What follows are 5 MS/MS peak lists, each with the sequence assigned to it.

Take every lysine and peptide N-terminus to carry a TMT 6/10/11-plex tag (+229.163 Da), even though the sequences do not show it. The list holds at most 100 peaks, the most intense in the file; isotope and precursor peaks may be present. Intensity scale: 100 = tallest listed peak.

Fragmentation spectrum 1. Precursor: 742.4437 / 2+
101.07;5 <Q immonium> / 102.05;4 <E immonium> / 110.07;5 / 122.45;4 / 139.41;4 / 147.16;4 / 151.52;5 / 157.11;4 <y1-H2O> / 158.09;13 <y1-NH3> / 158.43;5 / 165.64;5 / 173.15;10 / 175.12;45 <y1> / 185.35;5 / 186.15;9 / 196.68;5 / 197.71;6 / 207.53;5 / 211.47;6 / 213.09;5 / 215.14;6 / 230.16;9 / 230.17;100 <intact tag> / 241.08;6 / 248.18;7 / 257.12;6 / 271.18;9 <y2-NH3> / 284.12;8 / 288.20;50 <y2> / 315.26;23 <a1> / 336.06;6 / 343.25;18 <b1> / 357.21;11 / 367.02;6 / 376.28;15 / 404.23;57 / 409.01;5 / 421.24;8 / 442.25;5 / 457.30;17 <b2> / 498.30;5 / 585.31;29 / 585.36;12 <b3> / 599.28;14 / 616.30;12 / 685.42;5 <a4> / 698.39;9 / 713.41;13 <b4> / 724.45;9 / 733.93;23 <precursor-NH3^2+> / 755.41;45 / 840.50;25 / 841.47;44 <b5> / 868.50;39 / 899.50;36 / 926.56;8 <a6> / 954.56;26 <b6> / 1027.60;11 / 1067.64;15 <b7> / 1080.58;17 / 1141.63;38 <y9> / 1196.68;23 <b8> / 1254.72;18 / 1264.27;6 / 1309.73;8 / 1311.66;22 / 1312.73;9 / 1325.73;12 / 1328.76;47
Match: LNQQQLLELR
Chance of being right: 0.99

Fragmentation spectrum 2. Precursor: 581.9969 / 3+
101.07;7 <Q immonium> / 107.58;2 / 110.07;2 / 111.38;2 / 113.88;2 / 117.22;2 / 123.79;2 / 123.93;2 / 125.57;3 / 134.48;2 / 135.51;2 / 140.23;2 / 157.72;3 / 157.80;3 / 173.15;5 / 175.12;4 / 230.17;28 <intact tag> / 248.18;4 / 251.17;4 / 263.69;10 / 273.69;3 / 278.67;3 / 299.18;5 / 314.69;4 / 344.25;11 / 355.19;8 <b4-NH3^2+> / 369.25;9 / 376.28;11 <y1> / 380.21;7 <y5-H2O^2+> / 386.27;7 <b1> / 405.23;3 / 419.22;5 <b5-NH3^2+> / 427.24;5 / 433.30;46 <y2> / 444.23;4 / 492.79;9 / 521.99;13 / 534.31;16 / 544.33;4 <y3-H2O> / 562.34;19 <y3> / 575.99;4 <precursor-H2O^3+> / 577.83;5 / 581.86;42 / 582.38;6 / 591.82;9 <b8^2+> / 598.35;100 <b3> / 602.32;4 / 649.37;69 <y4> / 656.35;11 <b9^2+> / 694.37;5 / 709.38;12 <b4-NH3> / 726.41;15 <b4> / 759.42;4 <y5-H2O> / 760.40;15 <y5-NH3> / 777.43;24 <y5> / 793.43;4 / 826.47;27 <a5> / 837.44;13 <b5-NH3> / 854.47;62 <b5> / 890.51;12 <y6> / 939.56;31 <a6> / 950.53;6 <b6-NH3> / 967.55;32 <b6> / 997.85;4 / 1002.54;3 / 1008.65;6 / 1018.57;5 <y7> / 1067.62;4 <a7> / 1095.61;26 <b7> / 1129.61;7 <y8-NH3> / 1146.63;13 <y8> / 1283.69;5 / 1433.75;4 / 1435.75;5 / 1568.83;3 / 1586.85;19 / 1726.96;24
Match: RPDQQLQSEGK
Chance of being right: 0.99

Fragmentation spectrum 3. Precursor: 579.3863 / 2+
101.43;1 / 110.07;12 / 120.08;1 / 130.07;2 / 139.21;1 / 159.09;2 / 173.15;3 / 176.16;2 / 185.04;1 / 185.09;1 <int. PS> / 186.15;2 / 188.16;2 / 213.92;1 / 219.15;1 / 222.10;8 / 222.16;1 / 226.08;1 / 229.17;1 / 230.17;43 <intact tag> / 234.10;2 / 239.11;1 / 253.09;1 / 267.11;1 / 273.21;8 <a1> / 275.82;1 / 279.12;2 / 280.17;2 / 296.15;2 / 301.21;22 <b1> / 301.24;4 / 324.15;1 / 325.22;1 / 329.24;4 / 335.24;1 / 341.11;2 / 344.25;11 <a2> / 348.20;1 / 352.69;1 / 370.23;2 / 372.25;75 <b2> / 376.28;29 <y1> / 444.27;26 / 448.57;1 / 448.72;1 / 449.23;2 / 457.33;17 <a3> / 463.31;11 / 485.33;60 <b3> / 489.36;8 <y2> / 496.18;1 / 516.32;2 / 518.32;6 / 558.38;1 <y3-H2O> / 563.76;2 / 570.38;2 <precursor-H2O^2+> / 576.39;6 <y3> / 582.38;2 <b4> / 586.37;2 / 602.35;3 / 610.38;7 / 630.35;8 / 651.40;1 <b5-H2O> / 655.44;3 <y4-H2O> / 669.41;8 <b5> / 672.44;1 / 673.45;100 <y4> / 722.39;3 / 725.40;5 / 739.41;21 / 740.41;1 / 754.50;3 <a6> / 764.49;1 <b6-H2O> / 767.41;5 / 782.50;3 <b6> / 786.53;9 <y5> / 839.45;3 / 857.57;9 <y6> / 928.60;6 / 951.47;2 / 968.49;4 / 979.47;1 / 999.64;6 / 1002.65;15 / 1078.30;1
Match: AAIPSIK
Chance of being right: 0.99

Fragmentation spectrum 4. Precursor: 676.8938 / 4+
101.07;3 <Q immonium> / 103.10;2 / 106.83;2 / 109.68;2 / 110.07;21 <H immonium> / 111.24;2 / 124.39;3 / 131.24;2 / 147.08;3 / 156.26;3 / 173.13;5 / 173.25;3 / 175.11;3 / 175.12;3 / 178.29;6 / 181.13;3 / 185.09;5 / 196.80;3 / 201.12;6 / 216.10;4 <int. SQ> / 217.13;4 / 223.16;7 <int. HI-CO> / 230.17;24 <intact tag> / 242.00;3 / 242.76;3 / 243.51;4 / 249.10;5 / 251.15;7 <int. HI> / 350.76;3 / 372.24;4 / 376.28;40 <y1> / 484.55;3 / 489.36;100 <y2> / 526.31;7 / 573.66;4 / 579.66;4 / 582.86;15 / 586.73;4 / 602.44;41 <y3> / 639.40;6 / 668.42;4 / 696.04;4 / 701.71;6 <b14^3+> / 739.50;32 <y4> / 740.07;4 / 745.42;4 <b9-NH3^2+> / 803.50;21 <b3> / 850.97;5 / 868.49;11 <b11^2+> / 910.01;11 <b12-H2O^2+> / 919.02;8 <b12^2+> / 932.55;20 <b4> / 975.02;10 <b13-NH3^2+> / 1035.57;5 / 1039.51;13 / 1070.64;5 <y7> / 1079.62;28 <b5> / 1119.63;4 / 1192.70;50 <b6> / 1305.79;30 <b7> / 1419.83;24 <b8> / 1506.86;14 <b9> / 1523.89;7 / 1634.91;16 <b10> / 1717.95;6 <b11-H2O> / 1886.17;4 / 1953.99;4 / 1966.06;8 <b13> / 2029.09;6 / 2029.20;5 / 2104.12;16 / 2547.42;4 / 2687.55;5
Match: TKDEFLINSQTTEHIIK
Chance of being right: 0.99

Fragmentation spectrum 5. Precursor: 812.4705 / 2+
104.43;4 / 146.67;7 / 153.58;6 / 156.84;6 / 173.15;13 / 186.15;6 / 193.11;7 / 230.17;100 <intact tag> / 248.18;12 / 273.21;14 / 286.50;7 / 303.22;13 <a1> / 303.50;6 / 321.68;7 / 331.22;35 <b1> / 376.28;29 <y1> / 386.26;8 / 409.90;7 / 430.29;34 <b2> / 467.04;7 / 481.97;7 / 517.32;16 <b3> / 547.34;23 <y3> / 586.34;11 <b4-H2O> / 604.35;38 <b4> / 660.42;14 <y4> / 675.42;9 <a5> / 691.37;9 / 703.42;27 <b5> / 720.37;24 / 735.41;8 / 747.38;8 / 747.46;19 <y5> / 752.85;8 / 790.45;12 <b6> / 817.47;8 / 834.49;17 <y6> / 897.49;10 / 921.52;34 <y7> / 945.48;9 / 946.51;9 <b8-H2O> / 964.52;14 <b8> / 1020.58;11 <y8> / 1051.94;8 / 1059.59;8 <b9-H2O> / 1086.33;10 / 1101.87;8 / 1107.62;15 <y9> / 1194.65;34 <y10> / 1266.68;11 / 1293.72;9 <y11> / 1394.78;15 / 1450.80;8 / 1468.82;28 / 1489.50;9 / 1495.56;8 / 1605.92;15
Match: TVSSVSSSLGNK
Chance of being right: 0.99

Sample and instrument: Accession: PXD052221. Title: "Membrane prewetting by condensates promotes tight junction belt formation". Sample source (organism): Canis lupus familiaris. The sample was digested using trypsin. The instrument was Orbitrap Fusion Lumos.